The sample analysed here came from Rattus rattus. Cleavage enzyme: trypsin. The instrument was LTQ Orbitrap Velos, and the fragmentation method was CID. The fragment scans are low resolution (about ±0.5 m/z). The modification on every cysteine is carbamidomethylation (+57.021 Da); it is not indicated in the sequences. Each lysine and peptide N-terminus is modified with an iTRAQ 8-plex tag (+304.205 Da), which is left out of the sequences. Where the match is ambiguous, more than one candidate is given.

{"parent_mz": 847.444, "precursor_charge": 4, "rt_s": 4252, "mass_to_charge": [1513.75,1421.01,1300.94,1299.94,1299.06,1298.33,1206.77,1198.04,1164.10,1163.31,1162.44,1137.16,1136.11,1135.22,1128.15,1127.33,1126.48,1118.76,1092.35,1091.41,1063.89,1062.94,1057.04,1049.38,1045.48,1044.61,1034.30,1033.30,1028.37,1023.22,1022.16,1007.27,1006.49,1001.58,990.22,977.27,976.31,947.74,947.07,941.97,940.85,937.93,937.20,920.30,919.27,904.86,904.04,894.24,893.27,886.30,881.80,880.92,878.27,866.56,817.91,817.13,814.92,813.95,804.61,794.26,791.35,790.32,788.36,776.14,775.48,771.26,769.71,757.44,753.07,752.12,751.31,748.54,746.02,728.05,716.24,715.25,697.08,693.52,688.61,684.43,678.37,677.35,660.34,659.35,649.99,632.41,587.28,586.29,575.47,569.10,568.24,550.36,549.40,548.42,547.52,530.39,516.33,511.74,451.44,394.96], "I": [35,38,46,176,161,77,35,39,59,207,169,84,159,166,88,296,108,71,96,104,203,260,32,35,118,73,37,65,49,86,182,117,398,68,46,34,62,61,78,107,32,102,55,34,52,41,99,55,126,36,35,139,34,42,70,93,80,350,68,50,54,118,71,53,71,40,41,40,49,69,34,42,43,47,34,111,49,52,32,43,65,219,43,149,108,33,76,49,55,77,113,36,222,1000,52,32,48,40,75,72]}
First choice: CESLVEIYSQLQQEIGAASGELEPK - almost certain
Molecular formula: C133[13C]14H240N36[15N]2O50S | Monoisotopic mass: 3385.7537 Da | Matched intensity: 51% | Bonds covered: 18 of 24 | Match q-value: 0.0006
Peaks accounted for:
ion	m/z
y2	548.42
y2 13C	549.40
b7^2 or y8^2	568.24
b8^2	649.99
y3-18	659.35
y3	677.35
y3 13C	678.37
y4	790.32
y4 13C	791.35
b4	794.26
b11^2	813.95
y13^2	817.13
y14^2	880.92
b5	893.27
b5 13C	894.24
y15^2	937.93
b13^2	941.97
y6	976.31
y6 13C	977.27
y16^2	1001.58
b14^2	1006.49
y7-18 or y17^2	1045.48
b15^2	1062.94
b16^2	1091.41
y18^2	1126.48
b17^2	1127.33
b18^2	1162.44
b21^2	1299.06
b10	1513.75